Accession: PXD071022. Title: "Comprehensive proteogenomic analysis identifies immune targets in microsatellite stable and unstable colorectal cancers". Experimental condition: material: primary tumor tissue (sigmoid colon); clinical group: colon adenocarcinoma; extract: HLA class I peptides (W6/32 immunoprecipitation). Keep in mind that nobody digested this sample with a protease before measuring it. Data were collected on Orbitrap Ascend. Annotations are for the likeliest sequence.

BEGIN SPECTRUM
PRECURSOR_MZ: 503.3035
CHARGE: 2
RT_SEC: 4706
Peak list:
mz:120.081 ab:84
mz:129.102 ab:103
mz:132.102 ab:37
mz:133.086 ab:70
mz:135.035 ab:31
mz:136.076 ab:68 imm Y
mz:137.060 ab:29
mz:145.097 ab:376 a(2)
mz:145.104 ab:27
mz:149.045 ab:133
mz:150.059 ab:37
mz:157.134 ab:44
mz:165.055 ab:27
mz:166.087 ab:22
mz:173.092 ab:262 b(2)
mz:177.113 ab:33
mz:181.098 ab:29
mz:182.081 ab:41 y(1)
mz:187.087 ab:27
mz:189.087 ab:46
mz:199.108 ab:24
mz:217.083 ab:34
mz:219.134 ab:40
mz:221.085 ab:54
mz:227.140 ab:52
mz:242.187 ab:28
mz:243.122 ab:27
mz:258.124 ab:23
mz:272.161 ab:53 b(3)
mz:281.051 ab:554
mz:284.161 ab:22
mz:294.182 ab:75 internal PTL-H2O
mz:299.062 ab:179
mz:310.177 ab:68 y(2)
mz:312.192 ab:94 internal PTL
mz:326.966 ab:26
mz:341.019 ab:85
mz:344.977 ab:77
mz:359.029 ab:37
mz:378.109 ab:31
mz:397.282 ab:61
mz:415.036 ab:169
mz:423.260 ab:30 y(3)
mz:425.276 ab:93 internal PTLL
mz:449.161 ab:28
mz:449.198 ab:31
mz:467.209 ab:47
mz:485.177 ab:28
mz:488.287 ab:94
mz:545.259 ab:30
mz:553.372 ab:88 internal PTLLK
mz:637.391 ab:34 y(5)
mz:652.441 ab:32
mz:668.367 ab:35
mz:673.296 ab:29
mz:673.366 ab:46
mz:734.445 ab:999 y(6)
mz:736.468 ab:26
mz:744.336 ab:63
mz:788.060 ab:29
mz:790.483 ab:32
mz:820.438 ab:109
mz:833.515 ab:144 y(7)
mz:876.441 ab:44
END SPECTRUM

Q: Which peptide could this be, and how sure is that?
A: TAVPTLLKY
Match confidence: very high

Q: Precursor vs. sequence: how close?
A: From the calculated m/z, 503.3026, an error of +1.8 ppm follows.